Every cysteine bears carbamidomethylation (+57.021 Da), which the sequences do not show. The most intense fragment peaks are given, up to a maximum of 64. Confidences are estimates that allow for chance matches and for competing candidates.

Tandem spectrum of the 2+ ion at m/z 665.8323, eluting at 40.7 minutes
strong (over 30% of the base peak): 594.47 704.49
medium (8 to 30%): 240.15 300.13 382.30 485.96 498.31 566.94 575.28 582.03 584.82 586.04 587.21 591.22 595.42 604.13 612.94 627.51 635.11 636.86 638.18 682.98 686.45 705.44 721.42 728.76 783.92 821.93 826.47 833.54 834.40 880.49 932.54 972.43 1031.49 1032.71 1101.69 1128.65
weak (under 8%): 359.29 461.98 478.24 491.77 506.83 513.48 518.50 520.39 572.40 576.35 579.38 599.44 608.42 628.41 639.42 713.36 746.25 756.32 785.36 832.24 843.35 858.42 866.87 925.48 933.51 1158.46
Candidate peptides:
1) [+27.9949]-DRVVEESELAR | 0.80
Fragment matches:
* 359.29 = y3
* 575.28 = y5
* 704.49 = y6
* 833.54 = y7
* 932.54 = y8
* 1031.49 = y9
* 594.47 = y10²⁺
* 300.13 = b2
* 498.31 = b4
* 627.51 = b5
* 756.32 = b6
* 843.35 = b7
* 972.43 = b8
* 686.45 = y6-H2O
* 382.30 = b3-NH3
* 826.47 = b7-NH3
* 599.44 = a5
* 576.35 = y5 M+1
* 628.41 = b5 M+1
* 705.44 = y6 M+1
* 933.51 = y8 M+1

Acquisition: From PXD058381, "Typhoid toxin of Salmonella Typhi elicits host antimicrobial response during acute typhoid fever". Taxonomy: Homo sapiens. Sample details: material: blood plasma, immunodepleted of 14 abundant proteins. Protease: trypsin. Spectra were acquired by CID fragmentation; the instrument was LTQ Orbitrap Elite. MS2 resolution: low (0.5 m/z tolerance).